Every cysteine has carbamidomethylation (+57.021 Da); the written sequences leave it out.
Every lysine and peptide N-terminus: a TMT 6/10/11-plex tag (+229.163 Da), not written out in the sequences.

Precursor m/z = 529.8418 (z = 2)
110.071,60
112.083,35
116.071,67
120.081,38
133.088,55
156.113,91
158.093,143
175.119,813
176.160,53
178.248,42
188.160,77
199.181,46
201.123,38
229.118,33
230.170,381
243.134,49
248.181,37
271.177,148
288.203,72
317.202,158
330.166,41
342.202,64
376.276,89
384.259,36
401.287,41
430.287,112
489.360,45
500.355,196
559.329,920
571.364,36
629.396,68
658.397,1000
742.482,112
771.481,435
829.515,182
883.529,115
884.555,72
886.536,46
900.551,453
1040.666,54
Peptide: SLEVILR, probability 0.99
PTMs: only the fixed ones
Theoretical neutral mass: 1057.6698 Da
Intensity explained: 74%
Protein: DNA replication licensing factor MCM6 (MCM6, Q14566)
Taxon: Homo sapiens
Residues the ladder does not order: none
Annotation: b4 658.40; b3 559.33; y1 175.12; b5 771.48; intact tag 230.17; y4 500.36; b1 317.20; y2-17 271.18; y1-17 158.09; y6 742.48; b2 430.29; y2 288.20; y5 629.40; internal-LEV 342.20; internal-LE 243.13; y3 401.29; internal-EV-28 201.12; y3-17 384.26; internal-EV 229.12

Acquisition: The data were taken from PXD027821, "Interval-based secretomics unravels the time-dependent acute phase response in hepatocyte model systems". The sample material stems from Homo sapiens. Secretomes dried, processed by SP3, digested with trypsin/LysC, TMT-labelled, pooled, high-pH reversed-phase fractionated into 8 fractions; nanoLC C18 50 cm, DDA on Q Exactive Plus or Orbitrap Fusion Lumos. Sample details: material: secretome (cell culture supernatant). Protease for the digest: trypsin.